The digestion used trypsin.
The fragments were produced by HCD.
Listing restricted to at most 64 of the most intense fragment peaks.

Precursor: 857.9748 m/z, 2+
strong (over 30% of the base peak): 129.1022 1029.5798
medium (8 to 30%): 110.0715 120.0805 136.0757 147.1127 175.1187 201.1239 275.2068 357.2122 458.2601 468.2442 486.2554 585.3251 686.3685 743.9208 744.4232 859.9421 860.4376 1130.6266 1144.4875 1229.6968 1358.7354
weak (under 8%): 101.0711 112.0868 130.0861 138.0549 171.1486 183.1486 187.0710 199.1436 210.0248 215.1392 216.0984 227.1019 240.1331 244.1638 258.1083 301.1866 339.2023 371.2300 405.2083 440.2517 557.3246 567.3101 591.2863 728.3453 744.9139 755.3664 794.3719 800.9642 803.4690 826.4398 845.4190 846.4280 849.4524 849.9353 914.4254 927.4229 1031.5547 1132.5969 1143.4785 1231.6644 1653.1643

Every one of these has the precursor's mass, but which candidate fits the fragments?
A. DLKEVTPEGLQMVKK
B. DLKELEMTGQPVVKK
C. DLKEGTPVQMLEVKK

A, DLKEVTPEGLQMVKK.

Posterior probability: 0.99
Labelled peaks:
* 101.0711 = immonium Q
* 129.1022 = y1-H2O
* 130.0861 = y1-NH3
* 147.1127 = y1
* 201.1239 = a2
* 275.2068 = y2
* 339.2023 = b3-H2O
* 357.2122 = b3
* 371.2300 = internal-LKE
* 458.2601 = y8-NH3 2+
* 468.2442 = b4-H2O
* 486.2554 = b4
* 567.3101 = b5-H2O
* 585.3251 = b5
* 686.3685 = b6
* 743.9208 = y13 2+
* 744.4232 = y13 2+ M+1
* 803.4690 = y7
* 849.4524 = prec-NH3 2+
* 1029.5798 = y9
* 1130.6266 = y10
* 1229.6968 = y11
* 1358.7354 = y12